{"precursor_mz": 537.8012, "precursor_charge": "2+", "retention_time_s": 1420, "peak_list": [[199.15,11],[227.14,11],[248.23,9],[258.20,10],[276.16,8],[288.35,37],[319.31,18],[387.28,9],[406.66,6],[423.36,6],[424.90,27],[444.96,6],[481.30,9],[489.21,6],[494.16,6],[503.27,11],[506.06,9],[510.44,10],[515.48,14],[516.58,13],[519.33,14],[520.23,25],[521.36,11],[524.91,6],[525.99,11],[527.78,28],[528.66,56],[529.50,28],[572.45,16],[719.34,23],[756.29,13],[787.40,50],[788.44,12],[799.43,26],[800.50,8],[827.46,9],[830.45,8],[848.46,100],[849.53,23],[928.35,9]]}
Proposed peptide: IIEM[Oxidation]GPVATK (probable, 90%)
Mods: oxidation on M4; Monoisotopic mass: 1073.5791 Da; Intensity explained: 53%; Backbone bonds with an ion: 8 of 9; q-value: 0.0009
Fragment annotation:
ion	m/z
a2	199.15
b2	227.14
y2	248.23
y5^2	258.20
y3	319.31
y8^2	424.90
y9^2	481.30
b4	503.27
y5	515.48
precursor-H2O^2	528.66
y6	572.45
y7	719.34
b7	756.29
b8	827.46
y8-H2O	830.45
y8	848.46
y8 13C	849.53
b9	928.35

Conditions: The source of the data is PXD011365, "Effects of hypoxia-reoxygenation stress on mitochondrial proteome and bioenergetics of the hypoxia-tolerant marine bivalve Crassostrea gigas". The sample was taken from Magallana gigas. Sample conditions: material: gill mitochondria. Enzymatic digestion was performed using trypsin. The method of fragmentation was CID. Fragments were measured at unit resolution, so match them within 0.5 m/z.